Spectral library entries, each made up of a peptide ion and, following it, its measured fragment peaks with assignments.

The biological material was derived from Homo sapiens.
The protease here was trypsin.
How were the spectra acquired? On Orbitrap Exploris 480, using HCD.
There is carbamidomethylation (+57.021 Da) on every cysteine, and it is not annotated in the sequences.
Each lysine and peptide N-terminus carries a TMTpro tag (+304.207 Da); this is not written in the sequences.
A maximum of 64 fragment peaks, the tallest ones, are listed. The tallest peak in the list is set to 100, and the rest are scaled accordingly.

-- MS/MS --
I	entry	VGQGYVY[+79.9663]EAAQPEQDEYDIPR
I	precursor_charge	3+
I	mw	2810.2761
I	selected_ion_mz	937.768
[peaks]
101.071,10 = imm(Q)
102.055,5 = imm(E)
114.127,8
136.075,38 = imm(Y)
143.081,4 = internal AA
175.119,9 = y1
199.108,8 = internal PE-CO
200.103,5 = internal AQ
216.042,29 = imm(Y(ph))
227.102,8 = internal PE
255.145,4 = y2-NH3
272.172,41 = y2
305.214,6 = whole tag
323.696,7
343.105,16 = internal VY[+79.9663]
345.084,5 = internal Y[+79.9663]E-CO
355.161,8 = internal QPE
373.079,29 = internal Y[+79.9663]E
385.256,33 = y3
391.230,7
404.282,13 = b1
405.227,14
418.298,8
444.116,10 = internal Y[+79.9663]EA
451.319,7
454.761,20
461.303,5 = b2
470.188,7 = internal PEQD
472.147,18 = internal VY[+79.9663]E
500.282,7 = y4
543.185,5 = internal VY[+79.9663]EA
576.276,21
589.362,17 = b3
599.230,5 = internal PEQDE
614.382,6
631.287,13 = y10(2+)
646.383,36 = b4
663.345,10 = y5
686.311,9 = y11-H2O(2+)
781.451,11 = a5
792.387,18 = y6
809.446,81 = b5
877.319,10
880.520,5 = a6
889.013,9
898.018,25
907.414,16 = y7
908.514,66 = b6
928.996,10
1035.472,16 = y8
1151.544,12 = b7
1164.515,11 = y9
1261.567,100 = y10
1261.620,5
1280.587,10 = b8
1351.623,9 = b9
1372.598,9 = y11-NH3
1389.626,7 = y11
1422.661,10 = b10
1457.705,5
1460.663,7 = y12
1550.720,7 = b11
1713.861,4
1719.876,6
Confidence in the match: secure, 99%

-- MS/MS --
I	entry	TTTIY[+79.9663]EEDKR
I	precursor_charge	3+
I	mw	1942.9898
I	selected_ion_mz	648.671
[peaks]
102.055,13 = imm(E)
103.039,13
103.075,17
110.071,28
110.096,15
112.087,21 = imm(R-NH3)
114.127,76
115.086,13
122.096,17
124.112,18
136.075,41 = imm(Y)
140.107,27
142.086,65
143.154,16
144.101,13
147.101,28
169.169,12
175.118,60 = y1
188.091,12
216.042,34 = imm(Y(ph))
304.214,100 = y2(2+)
388.287,18
426.248,15 = y4(2+)
438.178,14
438.646,15
445.287,15
446.285,23
451.319,16
452.304,14
493.707,15
507.309,18 = b2
560.203,20
560.699,25
569.290,14
607.420,37 = y2
608.355,26 = b3
614.382,27
616.011,19 = parent-H3PO4(3+)
622.014,92
630.368,15
642.666,37 = parent-H2O(3+)
721.440,21 = b4
725.810,14
820.396,14
842.944,27
846.451,21
851.453,15
851.951,21
852.447,28
855.457,26
857.918,14
875.348,14
882.925,16
883.421,32
886.432,15
891.933,87
894.439,16
894.941,41
895.440,62
1337.582,29 = b8
1621.723,23
1623.716,16
1633.757,18
1635.753,12
Confidence in the match: secure, 99%

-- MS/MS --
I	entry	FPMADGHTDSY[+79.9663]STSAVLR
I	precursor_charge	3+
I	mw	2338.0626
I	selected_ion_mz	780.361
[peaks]
110.071,100 = imm(H)
112.112,10
114.127,65
120.081,9 = imm(F)
136.075,13 = imm(Y)
140.107,14
142.086,23
147.101,11
167.092,8 = internal GH-CO
175.119,37 = y1
195.088,12 = internal GH
230.170,12
232.140,26
288.203,9 = y2
305.214,19 = whole tag
388.288,9
425.804,8
426.306,9
430.187,56
444.184,40
452.282,44 = b1
493.718,15
507.273,11
507.761,8
516.766,27
535.238,15
544.242,9
545.340,11 = y5
558.284,9
573.235,10
581.287,9 = b8(2+)
599.266,11
608.271,17
629.795,11 = b9-H2O(2+)
680.376,12 = b3
699.805,8 = y12-H2O(2+)
733.419,10 = y7
737.321,8 = y13(2+)
747.439,10
747.701,15 = parent-H3PO4(3+)
750.302,8
751.412,8 = b4
753.445,14
768.353,11
774.357,27 = parent-H2O(3+)
774.427,10
866.438,20 = b5
882.408,17
883.392,33
887.359,13 = y16-NH3(2+)
923.460,43 = b6
935.394,18 = y17-H2O(2+)
944.399,25 = y17(2+)
976.448,11 = y8
1063.479,36 = y9
1089.079,9
1091.082,17
1092.085,28
1160.496,8 = y10-H2O
1178.507,37 = y10
1261.544,12 = y11-H2O
1279.555,45 = y11
1353.641,16
1488.688,17
Confidence in the match: secure, 99%